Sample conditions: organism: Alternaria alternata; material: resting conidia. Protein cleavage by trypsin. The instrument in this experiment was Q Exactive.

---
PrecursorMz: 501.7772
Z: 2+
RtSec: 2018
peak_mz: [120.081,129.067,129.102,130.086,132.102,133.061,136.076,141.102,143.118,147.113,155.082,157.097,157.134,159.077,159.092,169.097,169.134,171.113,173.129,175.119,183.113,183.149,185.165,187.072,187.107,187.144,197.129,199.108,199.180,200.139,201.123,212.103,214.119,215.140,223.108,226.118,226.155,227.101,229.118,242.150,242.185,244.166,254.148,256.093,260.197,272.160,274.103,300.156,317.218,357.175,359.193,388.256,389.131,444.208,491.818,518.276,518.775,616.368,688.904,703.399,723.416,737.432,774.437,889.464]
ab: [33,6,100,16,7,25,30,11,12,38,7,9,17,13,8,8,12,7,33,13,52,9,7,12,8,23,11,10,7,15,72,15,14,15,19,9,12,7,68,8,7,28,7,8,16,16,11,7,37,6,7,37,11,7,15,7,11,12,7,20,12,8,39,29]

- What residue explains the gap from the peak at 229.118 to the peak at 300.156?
  Taking the difference yields 71.038, in agreement with alanine (A), residue mass 71.037.

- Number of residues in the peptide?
  The peptide is 10 residues long.

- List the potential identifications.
  LDASDIAGLK
Confidence: firm, 99%

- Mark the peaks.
  147.113 → y1+ +K
260.197 → y2+ +L
317.218 → y3+ +G
388.256 → y4+ +A
616.368 → y6+ +DI
703.399 → y7+ +S
774.437 → y8+ +A
889.464 → y9+ +D
229.118 → b2+ +LD
300.156 → b3+ +A
129.102 → y1-H2O+
130.086 → y1-NH3+
242.185 → y2-H2O+
201.123 → a2+
272.160 → a3+
242.150 → int IAG
256.093 → int DAS-H2O
274.103 → int DAS
357.175 → int DIAG
389.131 → int DASD

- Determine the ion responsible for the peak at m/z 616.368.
  The ion at m/z 616.368 is y6+, corresponding to the last 6 residues (DIAGLK), charge 1+.

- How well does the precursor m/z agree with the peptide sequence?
  Compared with the calculated m/z (501.7769), the error amounts to +0.5 ppm.

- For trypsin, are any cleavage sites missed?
  None were missed.